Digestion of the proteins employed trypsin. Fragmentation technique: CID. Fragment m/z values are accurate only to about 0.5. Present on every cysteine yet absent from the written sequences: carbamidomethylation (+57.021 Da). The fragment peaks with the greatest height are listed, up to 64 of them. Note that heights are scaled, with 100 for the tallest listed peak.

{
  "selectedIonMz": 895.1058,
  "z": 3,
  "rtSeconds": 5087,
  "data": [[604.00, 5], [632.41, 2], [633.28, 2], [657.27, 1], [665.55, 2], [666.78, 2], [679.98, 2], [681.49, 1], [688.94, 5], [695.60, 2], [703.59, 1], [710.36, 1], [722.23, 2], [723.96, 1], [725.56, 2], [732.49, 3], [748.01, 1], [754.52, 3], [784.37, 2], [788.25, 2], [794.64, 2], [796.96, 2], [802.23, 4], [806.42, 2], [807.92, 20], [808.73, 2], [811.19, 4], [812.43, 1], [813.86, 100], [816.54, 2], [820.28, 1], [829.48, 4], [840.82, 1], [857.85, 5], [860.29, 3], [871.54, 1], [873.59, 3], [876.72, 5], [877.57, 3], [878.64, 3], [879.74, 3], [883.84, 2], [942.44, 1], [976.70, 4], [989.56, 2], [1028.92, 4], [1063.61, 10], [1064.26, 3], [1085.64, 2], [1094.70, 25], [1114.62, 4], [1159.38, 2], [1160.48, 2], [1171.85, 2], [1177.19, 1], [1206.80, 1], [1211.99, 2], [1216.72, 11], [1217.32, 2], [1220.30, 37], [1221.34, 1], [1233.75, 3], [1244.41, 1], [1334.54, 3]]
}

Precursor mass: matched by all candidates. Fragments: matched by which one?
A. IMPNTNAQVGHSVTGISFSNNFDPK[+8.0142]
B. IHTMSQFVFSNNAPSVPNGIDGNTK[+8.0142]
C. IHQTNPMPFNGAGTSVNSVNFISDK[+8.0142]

A fits best. b and y ions that find a matching peak: 17 for A, 6 for B and 4 for C.

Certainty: very strong
Peak assignments: 813.86 (y23+++) | 1220.30 (y23++) | 807.92 (y23-H2O+++) | 1216.72 (b23++ or y11-NH3+) | 1063.61 (y9+) | 811.19 (b16++) | 976.70 (y8+) | 1114.62 (y21++) | 1233.75 (y11+) | 754.52 (b15++) | 1064.26 (y20++) | 1159.38 (b22++) | 1171.85 (y22++)